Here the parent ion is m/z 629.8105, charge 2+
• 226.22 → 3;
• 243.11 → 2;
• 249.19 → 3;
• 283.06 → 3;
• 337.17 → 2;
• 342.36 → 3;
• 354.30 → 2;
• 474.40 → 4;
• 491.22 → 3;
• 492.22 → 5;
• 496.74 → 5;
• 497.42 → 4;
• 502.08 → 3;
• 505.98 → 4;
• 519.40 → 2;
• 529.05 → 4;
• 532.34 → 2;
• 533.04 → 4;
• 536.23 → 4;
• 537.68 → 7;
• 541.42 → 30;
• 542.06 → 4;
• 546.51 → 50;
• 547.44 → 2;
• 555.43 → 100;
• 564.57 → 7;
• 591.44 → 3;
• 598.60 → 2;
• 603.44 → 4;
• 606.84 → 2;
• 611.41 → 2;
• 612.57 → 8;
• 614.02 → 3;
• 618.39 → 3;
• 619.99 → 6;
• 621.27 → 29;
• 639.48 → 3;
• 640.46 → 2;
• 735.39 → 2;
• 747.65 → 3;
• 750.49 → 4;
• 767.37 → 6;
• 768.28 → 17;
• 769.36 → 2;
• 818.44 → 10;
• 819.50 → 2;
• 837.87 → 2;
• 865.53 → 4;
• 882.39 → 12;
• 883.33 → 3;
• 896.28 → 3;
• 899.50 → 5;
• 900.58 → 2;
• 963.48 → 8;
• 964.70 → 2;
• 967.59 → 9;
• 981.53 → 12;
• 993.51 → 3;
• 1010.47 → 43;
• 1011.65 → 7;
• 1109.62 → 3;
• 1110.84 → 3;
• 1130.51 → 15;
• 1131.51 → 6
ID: KYAEFENKVM
Chance of being right: 0.99
Calculated monoisotopic mass: 1257.6064 Da | Precursor error: +0.1 ppm | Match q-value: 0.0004 | Protein match: 3-deoxy-7-phosphoheptulonate synthase (aroF, A0A1F2PIE3) | Taxon: Acetobacterium wieringae
Fragment matches:
249.19,y2
491.22,y4
767.37,y6
967.59,y8
1130.51,y9
492.22,b4
768.28,b6
882.39,b7
1010.47,b8
1109.62,b9
555.43,b9^2
993.51,b8-NH3
546.51,b9-H2O^2
769.36,b6 M+1
883.33,b7 M+1
1011.65,b8 M+1
1131.51,y9 M+1

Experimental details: The study's record names Acetobacterium wieringae and Anaerotignum neopropionicum DSM 3847. The sample: strain: Acetobacterium wieringae strain JM + Anaerotignum neopropionicum DSM 3847; material: cell pellet; treatment: carbon monoxide with 20 mM acetate; medium: basal medium with 1 mM formate, 0.1 g/L yeast extract, 20 mM acetate, CO/N2/CO2 (50:30:20) headspace; time: day 4; extract: SDS lysate, in-gel trypsin digest; fraction: gel slice 2. Digestion was done with trypsin. Instrument and fragmentation method: LTQ Orbitrap, CID. Fragment masses are of low resolution, good to about 0.5 m/z.